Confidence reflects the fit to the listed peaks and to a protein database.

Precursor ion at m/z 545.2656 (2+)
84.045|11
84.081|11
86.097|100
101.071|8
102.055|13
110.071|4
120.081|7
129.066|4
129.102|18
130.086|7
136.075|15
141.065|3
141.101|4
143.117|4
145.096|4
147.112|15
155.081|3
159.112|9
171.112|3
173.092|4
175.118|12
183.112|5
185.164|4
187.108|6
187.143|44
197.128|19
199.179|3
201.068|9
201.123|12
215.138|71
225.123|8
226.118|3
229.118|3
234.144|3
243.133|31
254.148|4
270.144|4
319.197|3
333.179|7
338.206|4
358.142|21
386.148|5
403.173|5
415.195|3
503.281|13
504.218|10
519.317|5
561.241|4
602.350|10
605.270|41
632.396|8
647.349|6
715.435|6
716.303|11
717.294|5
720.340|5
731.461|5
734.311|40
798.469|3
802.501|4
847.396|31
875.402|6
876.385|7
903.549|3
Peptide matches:
#1 ELLETTC[+125.0477]R	firm, 99%
Chemical formula: C45H76N12O17S
Theoretical neutral mass: 1088.5172 Da
Share of listed intensity explained: 52%
Cleavages seen: 6 of 7
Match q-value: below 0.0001
Protein match: Acetyl-coenzyme A synthetase (Acss1, D3ZZN3)
Species: Rattus norvegicus
Residues whose order the peaks leave open: E1-L2
What each peak is:
86.097  imm. L/I
215.138  a2
605.270  y4
734.311  y5
243.133  b2
847.396  y6
102.055  a1
175.118  y1
716.303  y5-H2O
84.045  imm. E-H2O
504.218  y3
225.123  b2-H2O
386.148  y2-NH3
403.173  y2
338.206  b3-H2O
415.195  y6-H2O++

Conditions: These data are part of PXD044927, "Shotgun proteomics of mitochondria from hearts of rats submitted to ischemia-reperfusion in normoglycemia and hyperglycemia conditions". Taxonomy: Rattus norvegicus. Sample conditions: material: cardiac mitochondria; treatment: ex vivo ischemia-reperfusion; medium: hyperglycemic Krebs-Henseleit buffer. Digested with trypsin. Spectra were acquired on Q Exactive HF.